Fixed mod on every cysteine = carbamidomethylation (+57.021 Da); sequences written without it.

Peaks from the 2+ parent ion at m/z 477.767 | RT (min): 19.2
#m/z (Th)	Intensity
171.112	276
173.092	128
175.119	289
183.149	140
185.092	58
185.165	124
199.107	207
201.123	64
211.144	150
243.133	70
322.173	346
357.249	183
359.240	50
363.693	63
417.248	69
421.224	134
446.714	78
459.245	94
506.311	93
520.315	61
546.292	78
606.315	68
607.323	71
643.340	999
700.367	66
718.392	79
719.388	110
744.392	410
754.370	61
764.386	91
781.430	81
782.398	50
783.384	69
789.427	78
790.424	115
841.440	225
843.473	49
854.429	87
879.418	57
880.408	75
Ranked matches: {"LPTPELER": "high"}
Formula: C42H71N11O14
Calculated mass: 953.5182 Da
Bonds covered: 6 of 7
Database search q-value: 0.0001
Residues whose order the peaks leave open: L6-E7
Marked peaks:
* 175.119 = y_1
* 417.248 = y_3
* 546.292 = y_4
* 643.340 = y_5
* 322.173 = y_5 2+
* 744.392 = y_6
* 841.440 = y_7
* 421.224 = y_7 2+
* 211.144 = b_2
* 363.693 = y_6-H2O 2+
* 183.149 = a_2
* 171.112 = int PT-CO
* 199.107 = int PT
* 243.133 = int EL

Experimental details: The biological material was derived from Nicotiana benthamiana. Experimental condition: material: leaf; treatment: biotin labelling; extract: streptavidin enrichment of biotinylated proteins. The proteins were cleaved with trypsin. Instrument: Q Exactive (fragmentation by HCD).